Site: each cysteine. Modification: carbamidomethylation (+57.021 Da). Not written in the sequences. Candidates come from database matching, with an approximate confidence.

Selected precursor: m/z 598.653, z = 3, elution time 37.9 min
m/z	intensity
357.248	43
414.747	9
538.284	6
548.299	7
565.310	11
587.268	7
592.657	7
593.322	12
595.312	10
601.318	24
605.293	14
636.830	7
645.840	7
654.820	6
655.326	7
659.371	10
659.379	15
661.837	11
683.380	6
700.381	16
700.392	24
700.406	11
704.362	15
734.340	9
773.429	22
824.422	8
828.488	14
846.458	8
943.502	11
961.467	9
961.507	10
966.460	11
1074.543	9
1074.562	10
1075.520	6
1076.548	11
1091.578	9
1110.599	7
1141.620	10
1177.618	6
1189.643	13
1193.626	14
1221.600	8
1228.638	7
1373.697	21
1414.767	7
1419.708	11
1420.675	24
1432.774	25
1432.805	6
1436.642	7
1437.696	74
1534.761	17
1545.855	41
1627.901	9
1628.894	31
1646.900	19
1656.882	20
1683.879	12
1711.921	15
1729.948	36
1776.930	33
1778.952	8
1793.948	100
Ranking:
1) M(ox)TLDKVFDKVEDPIK | 99%
PTMs: oxidation on M1; Molecular formula: C80H132N18O26S; Theoretical neutral mass: 1792.9281 Da; Intensity explained: 52%; Backbone bonds with an ion: 14 of 14; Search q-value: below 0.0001; Observed mass: 1792.937 Da; Residues the ladder does not order: none
Fragment matches: 357.248: y3; 414.747: y7^2+; 592.657: parent-18^3+; 601.318: y5; 605.293: b5; 659.371: y11^2+; 661.837: b11^2+; 700.392: y6; 704.362: b6; 773.429: y13^2+; 824.422: b14^2+; 828.488: y7; 943.502: y8; 966.460: b8; 1076.548: b9-18; 1189.643: y10; 1193.626: b10; 1373.697: b12-64; 1414.767: y12-18; 1419.708: b12-18; 1420.675: b12-17; 1432.774: y12; 1437.696: b12; 1534.761: b13; 1545.855: y13; 1628.894: y14-18; 1646.900: y14

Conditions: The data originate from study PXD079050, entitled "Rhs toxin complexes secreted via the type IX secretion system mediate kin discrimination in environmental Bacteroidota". Sample organism: Chryseobacterium nematophagum. The study asks how Rhs toxin complexes (RtnA, RtnB, RtnC) of Chryseobacterium nematophagum are secreted and whether secretion depends on the type IX secretion system. Culture supernatant proteins (secretomes) from wild type and a T9SS mutant were compared by label-free proteomics, three replicates each. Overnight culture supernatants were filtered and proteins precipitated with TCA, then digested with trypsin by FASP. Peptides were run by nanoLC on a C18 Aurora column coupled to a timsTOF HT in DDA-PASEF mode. Sample conditions: material: culture supernatant (secreted proteins); time: overnight culture; extract: TCA precipitation. The digesting enzyme was trypsin. The instrument was timsTOF HT.